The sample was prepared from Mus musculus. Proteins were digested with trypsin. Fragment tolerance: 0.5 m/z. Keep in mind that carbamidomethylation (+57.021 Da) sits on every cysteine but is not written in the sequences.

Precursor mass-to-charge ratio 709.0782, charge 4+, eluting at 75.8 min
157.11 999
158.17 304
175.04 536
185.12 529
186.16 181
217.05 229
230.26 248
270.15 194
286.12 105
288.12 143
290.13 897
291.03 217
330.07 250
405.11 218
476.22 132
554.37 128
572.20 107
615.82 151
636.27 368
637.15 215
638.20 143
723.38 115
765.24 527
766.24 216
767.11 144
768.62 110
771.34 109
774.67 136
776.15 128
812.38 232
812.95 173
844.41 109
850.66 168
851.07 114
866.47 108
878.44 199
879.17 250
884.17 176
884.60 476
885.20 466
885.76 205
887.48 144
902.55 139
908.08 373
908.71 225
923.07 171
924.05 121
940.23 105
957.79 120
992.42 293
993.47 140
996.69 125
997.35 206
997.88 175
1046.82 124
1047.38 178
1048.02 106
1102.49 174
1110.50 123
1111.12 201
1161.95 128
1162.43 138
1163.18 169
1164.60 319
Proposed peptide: LATDLTKVNKECCHGDLLECADDR
Posterior probability: 99%
Could also be: n/a
Modifications: only the fixed ones
Chemical formula: C114H189N35O43S3
Monoisotopic mass: 2832.2841 Da
Matched intensity: 34%
Backbone bonds with an ion: 10 of 23
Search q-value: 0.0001
From protein: Albumin (Alb, P07724)
Order taken from the database: L1-A2, D4-V8, N9-L17
Assigned peaks:
157.11	a2 or y1-H2O
175.04	y1
185.12	b2
286.12	b3
290.13	y2
405.11	y3
476.22	y4
636.27	y5
765.24	y6
766.24	y6 isotope
866.47	y14-H2O++
878.44	y7
996.69	y16++